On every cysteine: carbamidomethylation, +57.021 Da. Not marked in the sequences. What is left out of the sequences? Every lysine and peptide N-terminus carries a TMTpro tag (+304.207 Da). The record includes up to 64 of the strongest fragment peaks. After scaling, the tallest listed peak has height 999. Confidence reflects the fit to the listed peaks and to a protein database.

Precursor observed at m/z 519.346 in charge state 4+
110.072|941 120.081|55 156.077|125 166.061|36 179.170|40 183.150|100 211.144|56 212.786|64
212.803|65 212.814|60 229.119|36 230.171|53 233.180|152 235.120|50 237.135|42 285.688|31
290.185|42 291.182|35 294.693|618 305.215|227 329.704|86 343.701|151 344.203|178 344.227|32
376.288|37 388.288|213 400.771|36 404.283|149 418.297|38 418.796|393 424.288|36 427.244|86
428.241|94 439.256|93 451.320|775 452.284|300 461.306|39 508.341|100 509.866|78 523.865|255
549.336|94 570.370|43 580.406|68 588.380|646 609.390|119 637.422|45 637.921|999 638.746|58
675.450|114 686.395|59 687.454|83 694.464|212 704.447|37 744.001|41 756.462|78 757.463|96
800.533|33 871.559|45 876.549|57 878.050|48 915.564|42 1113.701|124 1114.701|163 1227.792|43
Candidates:
* VKPIIDLVHK (confident, 99%)
Formula: C79[13C]21H171N17[15N]6O22
Monoisotopic mass: 2073.3496 Da
Bonds covered: 8 of 9
Species: Homo sapiens
Neutral mass: 2073.355 Da
Residues the ladder does not order: P3-I4
Assignments: b6²⁺ = 637.921; imm(H) = 110.072; y1 = 451.320; y2 = 588.380; y2²⁺ = 294.693; b2²⁺ = 418.796; b4²⁺ = 523.865; intact tag = 305.215; b7²⁺ = 694.464; b1 = 404.283; int. PI-CO = 183.150; int. PIID = 439.256; y3 = 687.454; b5²⁺ = 580.406; int. PI = 211.144; y2-H2O = 570.370; y5 = 915.564; int. VH = 237.135; b8²⁺ = 744.001; a1 = 376.288; y4²⁺ = 400.771; int. ID = 229.119; y4 = 800.533; y3²⁺ = 344.227

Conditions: Taxon: Homo sapiens. The sample: material: cells; health: childhood B cell precursor acute lymphoblastic leukemia; extract: soluble protein after heat treatment; fraction: 55. Protein digestion was performed with trypsin. Spectra were recorded on Q Exactive HF using HCD fragmentation.